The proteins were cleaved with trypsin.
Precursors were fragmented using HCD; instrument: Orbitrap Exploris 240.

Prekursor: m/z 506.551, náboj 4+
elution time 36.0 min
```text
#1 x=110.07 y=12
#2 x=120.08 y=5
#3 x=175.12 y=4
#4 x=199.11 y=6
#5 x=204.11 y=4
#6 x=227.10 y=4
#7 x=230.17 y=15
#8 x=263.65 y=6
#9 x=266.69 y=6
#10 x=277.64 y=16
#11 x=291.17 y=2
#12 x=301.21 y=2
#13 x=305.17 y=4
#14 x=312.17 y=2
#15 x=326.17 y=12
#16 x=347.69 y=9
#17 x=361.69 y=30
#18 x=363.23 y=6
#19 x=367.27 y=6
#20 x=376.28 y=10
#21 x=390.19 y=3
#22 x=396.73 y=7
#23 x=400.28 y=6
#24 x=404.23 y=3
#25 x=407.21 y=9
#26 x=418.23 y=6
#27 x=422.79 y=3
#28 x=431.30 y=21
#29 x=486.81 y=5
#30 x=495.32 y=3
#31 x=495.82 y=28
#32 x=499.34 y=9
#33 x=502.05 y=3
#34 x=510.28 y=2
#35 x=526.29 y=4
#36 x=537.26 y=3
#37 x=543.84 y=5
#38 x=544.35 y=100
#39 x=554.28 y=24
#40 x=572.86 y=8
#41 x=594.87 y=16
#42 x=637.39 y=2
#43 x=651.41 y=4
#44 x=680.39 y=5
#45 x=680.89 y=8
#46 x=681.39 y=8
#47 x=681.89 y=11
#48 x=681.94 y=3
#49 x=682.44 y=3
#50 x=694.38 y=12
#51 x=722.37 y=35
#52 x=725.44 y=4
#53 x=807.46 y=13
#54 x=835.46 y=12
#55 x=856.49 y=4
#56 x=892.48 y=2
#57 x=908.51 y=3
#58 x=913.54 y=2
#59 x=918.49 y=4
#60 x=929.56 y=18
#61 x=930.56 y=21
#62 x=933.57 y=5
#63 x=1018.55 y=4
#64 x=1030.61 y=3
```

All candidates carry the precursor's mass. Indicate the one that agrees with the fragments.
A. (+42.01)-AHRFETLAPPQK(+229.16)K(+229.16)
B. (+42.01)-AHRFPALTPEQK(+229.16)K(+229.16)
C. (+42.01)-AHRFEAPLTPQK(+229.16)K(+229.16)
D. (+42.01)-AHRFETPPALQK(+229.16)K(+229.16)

B - (+42.01)-AHRFPALTPEQK(+229.16)K(+229.16). Compare the matched b and y ions: 8 for A, 18 for B, 8 for C and 8 for D.

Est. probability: 99%
Peak assignments:
mz,ion
110.07,immonium H
120.08,immonium F
199.11,internal-TP
204.11,b3++
227.10,internal-PE
230.17,cleaved tag
277.64,b4++
326.17,b5++
361.69,b6++
363.23,y5+++
367.27,y2++
376.28,y1
390.19,b3-NH3
407.21,b3
418.23,b7++
422.79,y3-NH3++
431.30,y3++
486.81,y4-H2O++
495.82,y4++
502.05,p-H2O++++
526.29,a4
537.26,b4-NH3
544.35,y5++
554.28,b4
594.87,y6++
637.39,y12+++
651.41,y7++
694.38,a6
722.37,b6
807.46,a7
835.46,b7
918.49,b8-H2O